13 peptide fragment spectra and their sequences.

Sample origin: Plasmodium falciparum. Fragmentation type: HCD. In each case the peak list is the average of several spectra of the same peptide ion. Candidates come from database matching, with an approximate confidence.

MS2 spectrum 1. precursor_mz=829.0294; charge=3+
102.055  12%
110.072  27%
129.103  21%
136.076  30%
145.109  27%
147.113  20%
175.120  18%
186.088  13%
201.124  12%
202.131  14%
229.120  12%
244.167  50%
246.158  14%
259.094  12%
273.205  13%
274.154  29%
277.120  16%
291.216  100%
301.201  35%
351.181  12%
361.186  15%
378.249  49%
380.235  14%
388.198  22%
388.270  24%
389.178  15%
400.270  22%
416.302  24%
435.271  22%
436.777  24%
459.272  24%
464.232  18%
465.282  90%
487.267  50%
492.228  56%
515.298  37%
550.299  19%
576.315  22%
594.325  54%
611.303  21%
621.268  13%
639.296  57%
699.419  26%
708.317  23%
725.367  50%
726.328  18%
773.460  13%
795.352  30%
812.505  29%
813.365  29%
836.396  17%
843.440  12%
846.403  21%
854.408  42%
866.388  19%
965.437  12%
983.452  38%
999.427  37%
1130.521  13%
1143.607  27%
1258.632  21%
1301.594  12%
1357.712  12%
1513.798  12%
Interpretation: [iTRAQ4plex]-ESMFSSADGQGNFEEMESSK[iTRAQ4plex]
Certainty: 0.99
Calculated monoisotopic mass: 2484.0665 Da
Labelled peaks: 102.055 is E immonium | 145.109 is cleaved tag | 186.088 is internal GQ | 246.158 is a1 | 259.094 is internal EE | 273.205 is y1-H2O | 274.154 is b1 | 277.120 is internal FE | 291.216 is y1 | 361.186 is b2 | 378.249 is y2 | 464.232 is a3 | 465.282 is y3 | 492.228 is b3 | 576.315 is y4-H2O | 594.325 is y4 | 611.303 is a4 | 639.296 is b4 | 708.317 is b5-H2O | 725.367 is y5 | 726.328 is b5 | 795.352 is b6-H2O | 813.365 is b6 | 836.396 is y6-H2O | 854.408 is y6 | 866.388 is b7-H2O | 965.437 is y7-H2O | 983.452 is y7 | 999.427 is b8 | 1130.521 is y8 | 1301.594 is y10

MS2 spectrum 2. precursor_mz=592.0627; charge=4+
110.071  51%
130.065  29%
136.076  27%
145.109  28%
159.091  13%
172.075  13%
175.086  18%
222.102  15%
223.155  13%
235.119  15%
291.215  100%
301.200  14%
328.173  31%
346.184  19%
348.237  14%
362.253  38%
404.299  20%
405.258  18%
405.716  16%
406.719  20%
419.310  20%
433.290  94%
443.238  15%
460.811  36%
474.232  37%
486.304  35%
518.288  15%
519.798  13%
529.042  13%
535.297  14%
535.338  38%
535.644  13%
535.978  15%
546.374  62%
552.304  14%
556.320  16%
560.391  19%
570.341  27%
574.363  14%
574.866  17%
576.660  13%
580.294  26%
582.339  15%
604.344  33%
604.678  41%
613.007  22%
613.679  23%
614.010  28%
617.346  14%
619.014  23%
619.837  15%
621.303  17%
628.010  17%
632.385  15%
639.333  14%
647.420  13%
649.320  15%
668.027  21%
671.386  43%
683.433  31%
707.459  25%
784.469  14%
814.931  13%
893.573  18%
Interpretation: [iTRAQ4plex]-GGSPHSPAW[Oxidation]NGYTPLHIAAK[iTRAQ4plex]
Certainty: 0.90
Calculated monoisotopic mass: 2364.2218 Da
Labelled peaks: 110.071 is H immonium | 136.076 is Y immonium | 145.109 is cleaved tag | 159.091 is W immonium | 291.215 is y1 | 328.173 is b3-H2O | 346.184 is b3 | 362.253 is y2 | 433.290 is y3 | 443.238 is b4 | 546.374 is y4 | 552.304 is a5 | 570.341 is y9-H2O(2+) | 580.294 is b5 | 649.320 is b6-H2O | 683.433 is y5 | 893.573 is y7

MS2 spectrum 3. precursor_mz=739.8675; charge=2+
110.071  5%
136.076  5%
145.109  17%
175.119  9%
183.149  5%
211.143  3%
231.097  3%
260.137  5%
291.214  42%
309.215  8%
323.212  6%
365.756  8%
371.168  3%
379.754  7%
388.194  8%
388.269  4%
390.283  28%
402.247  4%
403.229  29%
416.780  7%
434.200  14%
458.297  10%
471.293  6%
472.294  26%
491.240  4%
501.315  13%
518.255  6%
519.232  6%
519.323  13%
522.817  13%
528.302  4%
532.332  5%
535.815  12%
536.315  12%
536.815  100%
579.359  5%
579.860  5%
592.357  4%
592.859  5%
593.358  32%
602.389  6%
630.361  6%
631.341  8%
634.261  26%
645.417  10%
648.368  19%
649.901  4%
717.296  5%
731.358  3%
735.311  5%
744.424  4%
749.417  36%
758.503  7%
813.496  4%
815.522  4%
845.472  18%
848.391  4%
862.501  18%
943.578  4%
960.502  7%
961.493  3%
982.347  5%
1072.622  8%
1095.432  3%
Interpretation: [iTRAQ4plex]-ENMDTILDVER
Certainty: 0.99
Calculated monoisotopic mass: 1477.7204 Da
Labelled peaks: 145.109 is cleaved tag | 175.119 is y1 | 371.168 is b2-NH3 | 388.194 is b2 | 403.229 is y3 | 491.240 is a3 | 518.255 is y4 | 519.232 is b3 | 631.341 is y5 | 634.261 is b4 | 717.296 is b5-H2O | 731.358 is p-NH3(2+) | 735.311 is b5 | 744.424 is y6 | 845.472 is y7 | 848.391 is b6 | 960.502 is y8 | 961.493 is y8+i

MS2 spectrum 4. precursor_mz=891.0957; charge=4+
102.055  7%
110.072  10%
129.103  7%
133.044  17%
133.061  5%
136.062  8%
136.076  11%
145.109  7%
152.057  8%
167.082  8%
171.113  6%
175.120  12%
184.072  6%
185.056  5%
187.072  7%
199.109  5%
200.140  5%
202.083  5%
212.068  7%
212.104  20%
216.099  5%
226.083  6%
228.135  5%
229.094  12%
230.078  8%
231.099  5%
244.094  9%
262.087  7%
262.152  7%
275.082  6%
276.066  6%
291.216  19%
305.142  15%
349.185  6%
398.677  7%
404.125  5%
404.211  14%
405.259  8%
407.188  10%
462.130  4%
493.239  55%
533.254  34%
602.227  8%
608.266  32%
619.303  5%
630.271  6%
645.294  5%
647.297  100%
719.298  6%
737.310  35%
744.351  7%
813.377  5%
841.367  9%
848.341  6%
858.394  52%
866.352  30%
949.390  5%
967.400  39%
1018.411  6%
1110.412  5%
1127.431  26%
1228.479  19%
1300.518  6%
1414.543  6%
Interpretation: [iTRAQ4plex]-C[Carbamidomethyl]VENPNPTC[Carbamidomethyl]NENNGGC[Carbamidomethyl]DADATC[Carbamidomethyl]TEEDSGSSR
Certainty: 0.99
Calculated monoisotopic mass: 3560.3539 Da
Labelled peaks: 102.055 is E immonium | 133.044 is C(cam) immonium | 145.109 is cleaved tag | 171.113 is internal PT-CO | 175.120 is y1 | 187.072 is internal DA | 199.109 is internal PT | 212.104 is internal NP | 216.099 is internal EN-CO | 226.083 is internal EN-H2O | 229.094 is internal NN | 231.099 is internal TE | 244.094 is internal EN | 262.087 is internal TC[Carbamidomethyl] | 262.152 is y2 | 275.082 is internal C[Carbamidomethyl]N | 276.066 is internal C[Carbamidomethyl]D | 305.142 is b1 | 349.185 is y3 | 404.125 is internal C[Carbamidomethyl]NE | 404.211 is b2 | 462.130 is internal C[Carbamidomethyl]DAD | 493.239 is y5 | 533.254 is b3 | 602.227 is internal PTC[Carbamidomethyl]NE | 608.266 is y6 | 619.303 is a4 | 630.271 is b4-NH3 | 647.297 is b4 | 719.298 is y7-H2O | 737.310 is y7 | 744.351 is b5 | 841.367 is b6-NH3 | 848.341 is y8-H2O | 858.394 is b6 | 866.352 is y8 | 949.390 is y9-H2O | 967.400 is y9 | 1110.412 is y10-NH3 | 1127.431 is y10 | 1228.479 is y11 | 1414.543 is y13

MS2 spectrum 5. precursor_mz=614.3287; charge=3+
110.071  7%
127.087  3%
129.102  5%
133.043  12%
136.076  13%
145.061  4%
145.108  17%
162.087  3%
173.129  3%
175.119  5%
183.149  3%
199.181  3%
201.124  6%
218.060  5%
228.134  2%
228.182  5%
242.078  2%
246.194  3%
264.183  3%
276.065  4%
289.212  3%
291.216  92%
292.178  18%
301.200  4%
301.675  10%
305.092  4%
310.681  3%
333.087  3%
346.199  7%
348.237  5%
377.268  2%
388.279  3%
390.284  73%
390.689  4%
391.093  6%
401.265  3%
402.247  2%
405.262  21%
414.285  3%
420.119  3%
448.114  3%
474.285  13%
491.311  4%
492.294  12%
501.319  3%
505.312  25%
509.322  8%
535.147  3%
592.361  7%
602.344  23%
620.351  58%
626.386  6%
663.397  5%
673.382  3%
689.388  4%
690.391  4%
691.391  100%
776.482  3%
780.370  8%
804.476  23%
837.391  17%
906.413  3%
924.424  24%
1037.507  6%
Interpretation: [iTRAQ4plex]-FISQALLSGC[Carbamidomethyl]DDVK[iTRAQ4plex]
Certainty: 0.95
Calculated monoisotopic mass: 1839.9644 Da
Labelled peaks: 133.043 is C(cam) immonium | 145.061 is internal SG | 145.108 is cleaved tag | 173.129 is internal IS-CO | 201.124 is internal IS | 218.060 is internal GC[Carbamidomethyl] | 264.183 is a1 | 276.065 is internal C[Carbamidomethyl]D | 291.216 is y1 | 292.178 is b1 | 305.092 is internal SGC[Carbamidomethyl] | 333.087 is internal GC[Carbamidomethyl]D | 377.268 is a2 | 390.284 is y2 | 390.689 is y5(2+) | 391.093 is internal C[Carbamidomethyl]DD | 405.262 is b2 | 420.119 is internal SGC[Carbamidomethyl]D | 448.114 is internal GC[Carbamidomethyl]DD | 474.285 is b3-H2O | 492.294 is b3 | 505.312 is y3 | 592.361 is a4 | 602.344 is b4-H2O | 620.351 is b4 | 663.397 is a5 | 673.382 is b5-H2O | 691.391 is b5 | 776.482 is a6 | 780.370 is y5 | 804.476 is b6 | 837.391 is y6 | 906.413 is y7-H2O | 924.424 is y7 | 1037.507 is y8

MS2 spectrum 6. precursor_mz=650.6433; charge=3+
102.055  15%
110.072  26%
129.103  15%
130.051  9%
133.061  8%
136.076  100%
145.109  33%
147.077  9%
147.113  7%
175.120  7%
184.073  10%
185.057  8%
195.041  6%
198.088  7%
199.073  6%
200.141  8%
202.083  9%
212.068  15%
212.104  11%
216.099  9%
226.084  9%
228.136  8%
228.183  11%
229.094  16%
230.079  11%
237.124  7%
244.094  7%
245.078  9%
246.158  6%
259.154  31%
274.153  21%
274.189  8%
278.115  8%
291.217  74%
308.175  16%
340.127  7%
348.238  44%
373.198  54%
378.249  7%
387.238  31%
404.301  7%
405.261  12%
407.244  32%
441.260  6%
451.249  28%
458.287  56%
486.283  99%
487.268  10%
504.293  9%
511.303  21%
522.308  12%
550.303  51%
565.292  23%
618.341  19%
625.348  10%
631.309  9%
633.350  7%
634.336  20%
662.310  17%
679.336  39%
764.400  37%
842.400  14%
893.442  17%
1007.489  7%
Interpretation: [iTRAQ4plex]-EIYVDENTYNNC[Carbamidomethyl]K[iTRAQ4plex]
Certainty: 0.99
Calculated monoisotopic mass: 1948.9080 Da
Labelled peaks: 102.055 is E immonium | 136.076 is Y immonium | 145.109 is cleaved tag | 246.158 is a1 | 274.153 is b1 | 274.189 is y1-NH3 | 291.217 is y1 | 387.238 is b2 | 451.249 is y2 | 522.308 is a3 | 550.303 is b3 | 565.292 is y3 | 662.310 is y4-NH3 | 679.336 is y4 | 764.400 is b5 | 842.400 is y5 | 893.442 is b6 | 1007.489 is b7

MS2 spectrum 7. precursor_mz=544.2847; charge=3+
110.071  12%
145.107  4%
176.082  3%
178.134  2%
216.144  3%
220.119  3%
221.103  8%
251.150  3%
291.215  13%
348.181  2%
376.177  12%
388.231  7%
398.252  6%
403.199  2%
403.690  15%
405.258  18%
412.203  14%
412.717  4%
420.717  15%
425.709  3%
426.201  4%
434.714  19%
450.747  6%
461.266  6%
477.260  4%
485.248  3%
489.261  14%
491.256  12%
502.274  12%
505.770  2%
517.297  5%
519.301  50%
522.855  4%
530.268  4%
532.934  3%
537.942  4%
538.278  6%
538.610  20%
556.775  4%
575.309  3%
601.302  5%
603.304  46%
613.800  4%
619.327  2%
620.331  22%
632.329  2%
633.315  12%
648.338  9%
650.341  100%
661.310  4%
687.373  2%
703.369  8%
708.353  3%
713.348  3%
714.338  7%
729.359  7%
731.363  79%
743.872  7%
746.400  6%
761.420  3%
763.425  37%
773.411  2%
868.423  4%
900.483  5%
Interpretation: [iTRAQ4plex]-AC[Carbamidomethyl]INQHLMNNK[iTRAQ4plex]
Certainty: 0.99
Calculated monoisotopic mass: 1629.8323 Da
Labelled peaks: 110.071 is H immonium | 145.107 is cleaved tag | 216.144 is b1 | 251.150 is internal HL | 291.215 is y1 | 348.181 is a2 | 376.177 is b2 | 388.231 is y2-NH3 | 405.258 is y2 | 425.709 is b6-H2O(2+) | 426.201 is b6-NH3(2+) | 434.714 is b6(2+) | 450.747 is y6(2+) | 461.266 is a3 | 489.261 is b3 | 491.256 is b7(2+) | 502.274 is y3-NH3 | 519.301 is y3 | 538.278 is p-H2O(3+) | 538.610 is p-NH3(3+) | 556.775 is b8(2+) | 575.309 is a4 | 603.304 is b4 | 613.800 is b9(2+) | 632.329 is y4-H2O | 633.315 is y4-NH3 | 650.341 is y4 | 703.369 is a5 | 708.353 is y10(2+) | 713.348 is b5-H2O | 714.338 is b5-NH3 | 731.363 is b5 | 746.400 is y5-NH3 | 763.425 is y5 | 868.423 is b6 | 900.483 is y6

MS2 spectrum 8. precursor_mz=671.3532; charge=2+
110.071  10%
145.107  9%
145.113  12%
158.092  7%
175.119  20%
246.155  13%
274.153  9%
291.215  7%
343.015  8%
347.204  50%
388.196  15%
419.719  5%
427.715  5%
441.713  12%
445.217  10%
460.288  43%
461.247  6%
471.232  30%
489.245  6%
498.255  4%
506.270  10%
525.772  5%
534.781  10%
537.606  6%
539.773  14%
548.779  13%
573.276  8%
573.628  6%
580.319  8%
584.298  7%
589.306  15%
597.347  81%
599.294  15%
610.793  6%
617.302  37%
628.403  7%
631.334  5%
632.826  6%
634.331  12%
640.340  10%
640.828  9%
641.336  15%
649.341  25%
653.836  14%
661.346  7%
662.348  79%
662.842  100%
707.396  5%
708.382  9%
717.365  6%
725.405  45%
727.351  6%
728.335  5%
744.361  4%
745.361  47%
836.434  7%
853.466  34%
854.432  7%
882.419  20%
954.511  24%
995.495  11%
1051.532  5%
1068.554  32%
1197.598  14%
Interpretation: [iTRAQ4plex]-ENTQQHITAR
Certainty: 0.99
Calculated monoisotopic mass: 1340.6919 Da
Labelled peaks: 110.071 is H immonium | 145.107 is cleaved tag | 158.092 is y1-NH3 | 175.119 is y1 | 246.155 is y2 | 274.153 is b1 | 347.204 is y3 | 388.196 is b2 | 441.713 is b6(2+) | 460.288 is y4 | 461.247 is a3 | 471.232 is b3-H2O | 489.245 is b3 | 498.255 is b7(2+) | 525.772 is y9-H2O(2+) | 534.781 is y9(2+) | 539.773 is b8-H2O(2+) | 548.779 is b8(2+) | 580.319 is y5-NH3 | 584.298 is b9(2+) | 589.306 is a4 | 597.347 is y5 | 599.294 is b4-H2O | 617.302 is b4 | 662.348 is p-H2O(2+) | 662.842 is p-NH3(2+) | 707.396 is y6-H2O | 708.382 is y6-NH3 | 717.365 is a5 | 725.405 is y6 | 727.351 is b5-H2O | 728.335 is b5-NH3 | 745.361 is b5 | 836.434 is y7-NH3 | 853.466 is y7 | 854.432 is a6 | 882.419 is b6 | 954.511 is y8 | 995.495 is b7 | 1051.532 is y9-NH3 | 1068.554 is y9

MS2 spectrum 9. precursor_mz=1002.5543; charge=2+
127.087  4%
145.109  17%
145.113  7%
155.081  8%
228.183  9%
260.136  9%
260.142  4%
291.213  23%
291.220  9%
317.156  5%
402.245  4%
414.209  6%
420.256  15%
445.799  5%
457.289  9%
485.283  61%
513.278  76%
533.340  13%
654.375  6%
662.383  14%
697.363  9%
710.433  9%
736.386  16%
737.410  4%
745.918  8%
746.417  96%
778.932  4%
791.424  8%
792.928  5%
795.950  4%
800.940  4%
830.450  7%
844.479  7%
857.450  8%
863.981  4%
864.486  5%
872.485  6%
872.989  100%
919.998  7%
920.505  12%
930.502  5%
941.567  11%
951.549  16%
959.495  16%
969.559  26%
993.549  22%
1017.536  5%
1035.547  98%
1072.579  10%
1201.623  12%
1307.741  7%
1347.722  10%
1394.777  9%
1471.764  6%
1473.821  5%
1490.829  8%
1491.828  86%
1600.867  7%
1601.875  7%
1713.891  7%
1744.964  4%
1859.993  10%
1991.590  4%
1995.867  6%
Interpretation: [iTRAQ4plex]-DGPVPSK[iTRAQ4plex]PFEEIEK[iTRAQ4plex]
Certainty: 0.99
Calculated monoisotopic mass: 2003.0941 Da
Labelled peaks: 127.087 is internal GP-CO | 145.109 is cleaved tag | 155.081 is internal GP | 260.136 is b1 | 291.213 is y1 | 317.156 is b2 | 402.245 is y2-H2O | 414.209 is b3 | 420.256 is y2 | 457.289 is internal PSK[iTRAQ4plex] | 485.283 is b7(2+) | 513.278 is b4 | 533.340 is y3 | 654.375 is y8(2+) | 662.383 is y4 | 697.363 is b6 | 736.386 is b11(2+) | 737.410 is y10-H2O(2+) | 746.417 is y10(2+) | 791.424 is y5 | 792.928 is b12(2+) | 795.950 is y11(2+) | 830.450 is internal PSK[iTRAQ4plex]PFE | 844.479 is y12(2+) | 857.450 is b13(2+) | 863.981 is y13-H2O(2+) | 864.486 is y13-H2O(2+)+i | 872.989 is y13(2+) | 941.567 is a7 | 951.549 is b7-H2O | 969.559 is b7 | 993.549 is p-H2O(2+) | 1017.536 is y7-H2O | 1035.547 is y7 | 1307.741 is y8 | 1394.777 is y9 | 1471.764 is b11 | 1473.821 is y10-H2O | 1491.828 is y10 | 1713.891 is b13 | 1744.964 is y13

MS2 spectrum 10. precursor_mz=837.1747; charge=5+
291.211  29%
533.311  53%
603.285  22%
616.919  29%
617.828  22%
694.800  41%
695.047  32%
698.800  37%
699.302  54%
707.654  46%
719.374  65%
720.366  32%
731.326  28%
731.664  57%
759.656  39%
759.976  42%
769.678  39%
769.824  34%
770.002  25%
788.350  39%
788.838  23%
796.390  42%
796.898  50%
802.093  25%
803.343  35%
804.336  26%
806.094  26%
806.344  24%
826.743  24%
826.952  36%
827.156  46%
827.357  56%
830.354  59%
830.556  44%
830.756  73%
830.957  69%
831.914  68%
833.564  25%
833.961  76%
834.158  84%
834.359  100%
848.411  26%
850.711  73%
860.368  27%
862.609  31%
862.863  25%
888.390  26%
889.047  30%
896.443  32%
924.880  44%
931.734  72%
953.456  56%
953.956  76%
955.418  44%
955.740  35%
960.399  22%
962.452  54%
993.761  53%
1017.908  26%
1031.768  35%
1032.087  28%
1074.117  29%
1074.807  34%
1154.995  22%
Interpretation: [iTRAQ4plex]-DQDDQK[iTRAQ4plex]DDDNQNEADNQNEADNQNEGENQK[iTRAQ4plex]K[iTRAQ4plex]
Certainty: 0.90
Calculated monoisotopic mass: 4180.8373 Da
Labelled peaks: 291.211 is y1 | 617.828 is y8(2+) | 796.390 is y11(2+) | 796.898 is y11(2+)+i | 803.343 is b11(2+) | 831.914 is y12(2+) | 833.564 is p-H2O(5+) | 860.368 is b12(2+) | 896.443 is y13(2+) | 924.880 is b13(2+) | 953.456 is y14(2+) | 953.956 is y14(2+)+i | 960.399 is b14(2+) | 1017.908 is b15(2+)

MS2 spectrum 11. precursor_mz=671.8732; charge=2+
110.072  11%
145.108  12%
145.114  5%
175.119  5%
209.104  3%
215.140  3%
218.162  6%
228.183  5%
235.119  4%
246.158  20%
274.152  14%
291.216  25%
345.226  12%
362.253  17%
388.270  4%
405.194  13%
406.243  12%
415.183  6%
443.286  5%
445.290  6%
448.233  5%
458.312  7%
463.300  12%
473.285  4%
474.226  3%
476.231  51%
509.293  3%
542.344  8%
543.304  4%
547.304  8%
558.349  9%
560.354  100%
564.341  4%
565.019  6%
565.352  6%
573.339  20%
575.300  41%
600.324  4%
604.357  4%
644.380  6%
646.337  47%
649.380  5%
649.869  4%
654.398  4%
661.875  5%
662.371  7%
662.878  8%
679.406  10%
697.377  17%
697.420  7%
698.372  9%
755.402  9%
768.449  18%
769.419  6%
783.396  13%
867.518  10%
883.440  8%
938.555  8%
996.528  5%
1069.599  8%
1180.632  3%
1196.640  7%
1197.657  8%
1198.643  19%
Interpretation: [iTRAQ4plex]-EMAVAHPTAK[iTRAQ4plex]
Certainty: 0.99
Calculated monoisotopic mass: 1341.7318 Da
Labelled peaks: 110.072 is H immonium | 145.108 is cleaved tag | 209.104 is internal AH | 235.119 is internal HP | 246.158 is a1 | 274.152 is b1 | 291.216 is y1 | 345.226 is y2-NH3 | 362.253 is y2 | 405.194 is b2 | 445.290 is y3-H2O | 448.233 is a3 | 463.300 is y3 | 476.231 is b3 | 542.344 is y4-H2O | 547.304 is a4 | 560.354 is y4 | 575.300 is b4 | 646.337 is b5 | 679.406 is y5-H2O | 697.420 is y5 | 755.402 is a6 | 768.449 is y6 | 783.396 is b6 | 867.518 is y7 | 938.555 is y8 | 1069.599 is y9

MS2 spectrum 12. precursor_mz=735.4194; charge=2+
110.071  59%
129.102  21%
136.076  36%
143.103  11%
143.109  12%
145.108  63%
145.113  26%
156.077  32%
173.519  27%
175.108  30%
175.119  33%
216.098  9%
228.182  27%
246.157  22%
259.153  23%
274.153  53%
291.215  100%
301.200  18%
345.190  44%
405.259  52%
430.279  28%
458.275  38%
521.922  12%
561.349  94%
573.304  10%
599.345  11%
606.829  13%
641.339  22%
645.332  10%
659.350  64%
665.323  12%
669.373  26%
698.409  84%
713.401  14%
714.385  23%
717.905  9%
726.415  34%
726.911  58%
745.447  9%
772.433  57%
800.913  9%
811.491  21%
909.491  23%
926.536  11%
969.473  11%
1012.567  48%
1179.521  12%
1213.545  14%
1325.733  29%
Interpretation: [iTRAQ4plex]-EALSNLHGVNK[iTRAQ4plex]
Certainty: 0.99
Calculated monoisotopic mass: 1468.8242 Da
Labelled peaks: 110.071 is H immonium | 145.108 is cleaved tag | 246.157 is a1 | 274.153 is b1 | 291.215 is y1 | 345.190 is b2 | 405.259 is y2 | 430.279 is a3 | 458.275 is b3 | 561.349 is y4 | 641.339 is b5-H2O | 659.350 is b5 | 698.409 is y5 | 726.415 is p-H2O(2+) | 726.911 is p-NH3(2+) | 772.433 is b6 | 811.491 is y6 | 909.491 is b7 | 1012.567 is y8

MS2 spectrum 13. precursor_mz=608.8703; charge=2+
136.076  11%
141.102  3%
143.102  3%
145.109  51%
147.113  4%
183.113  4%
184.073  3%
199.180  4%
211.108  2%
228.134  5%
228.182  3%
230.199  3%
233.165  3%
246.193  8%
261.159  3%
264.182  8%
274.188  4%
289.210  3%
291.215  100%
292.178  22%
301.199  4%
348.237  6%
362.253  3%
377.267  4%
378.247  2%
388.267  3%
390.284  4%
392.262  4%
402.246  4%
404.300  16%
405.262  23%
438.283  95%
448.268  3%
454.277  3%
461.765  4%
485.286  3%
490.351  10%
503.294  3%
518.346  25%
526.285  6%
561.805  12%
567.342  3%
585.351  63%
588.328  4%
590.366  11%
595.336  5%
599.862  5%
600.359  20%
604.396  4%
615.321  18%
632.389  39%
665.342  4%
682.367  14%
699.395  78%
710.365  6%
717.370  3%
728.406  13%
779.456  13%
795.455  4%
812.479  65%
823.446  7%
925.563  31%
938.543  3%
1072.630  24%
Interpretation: [iTRAQ4plex]-FILNFFK[iTRAQ4plex]
Certainty: 0.99
Calculated monoisotopic mass: 1215.7260 Da
Labelled peaks: 145.109 is cleaved tag | 228.134 is internal LN | 264.182 is a1 | 274.188 is y1-NH3 | 291.215 is y1 | 292.178 is b1 | 377.267 is a2 | 405.262 is b2 | 438.283 is y2 | 490.351 is a3 | 518.346 is b3 | 567.342 is y3-H2O | 585.351 is y3 | 599.862 is p-H2O(2+) | 600.359 is p-NH3(2+) | 604.396 is a4 | 632.389 is b4 | 682.367 is y4-NH3 | 699.395 is y4 | 779.456 is b5 | 795.455 is y5-NH3 | 812.479 is y5 | 925.563 is y6